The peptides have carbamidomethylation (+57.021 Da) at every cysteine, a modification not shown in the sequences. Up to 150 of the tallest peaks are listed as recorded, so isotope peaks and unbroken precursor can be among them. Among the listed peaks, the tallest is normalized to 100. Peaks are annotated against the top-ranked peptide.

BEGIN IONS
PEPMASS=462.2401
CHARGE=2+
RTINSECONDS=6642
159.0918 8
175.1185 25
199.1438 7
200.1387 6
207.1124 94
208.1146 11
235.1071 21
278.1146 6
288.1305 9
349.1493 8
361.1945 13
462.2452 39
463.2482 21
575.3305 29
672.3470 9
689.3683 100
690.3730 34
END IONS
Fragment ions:
175.1185 → y(1) +R
361.1945 → y(2) +W
575.3305 → y(4) +IT
689.3683 → y(5) +N
235.1071 → b(2) +AY
349.1493 → b(3) +N
672.3470 → y(5)-NH3
207.1124 → a(2)
278.1146 → internal YN
159.0918 → imm(W)
208.1146 → a(2)+i
690.3730 → y(5)+i
Candidate peptides:
1) AYNITWR: fairly high
Formula: C43H62N12O11 | Precursor mass error: -0.5 ppm | Matched intensity: 81% | Bond coverage: 4 of 6 | Precursor neutral mass: 922.466 Da | Peptide ends: one end was not made by the enzyme

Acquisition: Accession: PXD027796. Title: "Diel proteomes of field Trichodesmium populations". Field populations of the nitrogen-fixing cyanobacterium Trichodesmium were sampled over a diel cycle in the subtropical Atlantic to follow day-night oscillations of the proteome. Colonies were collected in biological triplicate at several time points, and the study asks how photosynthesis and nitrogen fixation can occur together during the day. Enzymatic digestion was performed using trypsin. Tandem mass spectra were obtained on Q Exactive HF.